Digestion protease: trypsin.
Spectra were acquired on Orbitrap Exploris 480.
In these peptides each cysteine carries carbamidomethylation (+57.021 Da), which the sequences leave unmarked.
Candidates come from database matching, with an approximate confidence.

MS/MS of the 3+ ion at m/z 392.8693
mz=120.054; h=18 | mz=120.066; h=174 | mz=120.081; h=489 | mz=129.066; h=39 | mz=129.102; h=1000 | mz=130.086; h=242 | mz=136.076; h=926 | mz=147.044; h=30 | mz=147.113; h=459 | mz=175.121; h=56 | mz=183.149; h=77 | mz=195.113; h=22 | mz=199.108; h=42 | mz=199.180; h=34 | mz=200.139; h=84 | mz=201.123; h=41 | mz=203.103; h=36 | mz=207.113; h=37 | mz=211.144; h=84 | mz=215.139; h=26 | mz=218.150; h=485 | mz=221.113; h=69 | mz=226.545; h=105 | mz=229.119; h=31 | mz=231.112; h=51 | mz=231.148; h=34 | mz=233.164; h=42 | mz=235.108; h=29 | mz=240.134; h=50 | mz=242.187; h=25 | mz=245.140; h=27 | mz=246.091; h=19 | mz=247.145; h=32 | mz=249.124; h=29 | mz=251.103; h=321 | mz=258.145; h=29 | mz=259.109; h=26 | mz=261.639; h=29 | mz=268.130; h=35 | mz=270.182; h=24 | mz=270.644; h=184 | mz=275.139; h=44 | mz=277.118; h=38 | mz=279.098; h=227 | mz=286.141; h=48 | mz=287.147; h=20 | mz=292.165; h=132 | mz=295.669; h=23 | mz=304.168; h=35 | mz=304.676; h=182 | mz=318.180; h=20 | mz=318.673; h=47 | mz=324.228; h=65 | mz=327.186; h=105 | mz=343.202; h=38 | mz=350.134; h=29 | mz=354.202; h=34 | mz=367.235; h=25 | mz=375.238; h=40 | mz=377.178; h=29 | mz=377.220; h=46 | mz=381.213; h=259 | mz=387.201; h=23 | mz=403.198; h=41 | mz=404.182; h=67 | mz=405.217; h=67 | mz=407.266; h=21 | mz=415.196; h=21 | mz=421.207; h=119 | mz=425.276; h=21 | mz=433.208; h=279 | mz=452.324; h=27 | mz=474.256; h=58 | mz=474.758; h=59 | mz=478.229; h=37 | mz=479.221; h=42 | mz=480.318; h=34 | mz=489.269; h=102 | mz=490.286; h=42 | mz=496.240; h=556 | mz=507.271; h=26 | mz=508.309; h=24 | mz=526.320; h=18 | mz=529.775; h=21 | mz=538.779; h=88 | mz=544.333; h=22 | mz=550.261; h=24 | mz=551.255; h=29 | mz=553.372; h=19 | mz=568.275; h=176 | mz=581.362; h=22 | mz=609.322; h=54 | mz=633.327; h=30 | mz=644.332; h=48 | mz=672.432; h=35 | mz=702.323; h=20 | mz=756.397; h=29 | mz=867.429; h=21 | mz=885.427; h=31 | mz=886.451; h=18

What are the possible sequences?
YKEFIDYAK
Conf.: very high, 99%

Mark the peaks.
147.113,y1+
218.150,y2+
381.213,y3+
496.240,y4+
609.322,y5+
756.397,y6+
885.427,y7+
507.271,y8++
292.165,b2+
421.207,b3+
568.275,b4+
129.102,y1-H2O+
130.086,y1-NH3+
200.139,y2-H2O+
201.123,y2-NH3+
478.229,y4-H2O+
867.429,y7-H2O+
275.139,b2-NH3+
403.198,b3-H2O+
404.182,b3-NH3+
550.261,b4-H2O+
551.255,b4-NH3+
207.113,internal YA-CO
229.119,internal ID
235.108,internal YA
240.134,internal KE-H2O
249.124,internal EF-CO
251.103,internal DY-CO
258.145,internal KE
259.109,internal EF-H2O
277.118,internal EF
279.098,internal DY
350.134,internal DYA
120.081,imm(F)
136.076,imm(Y)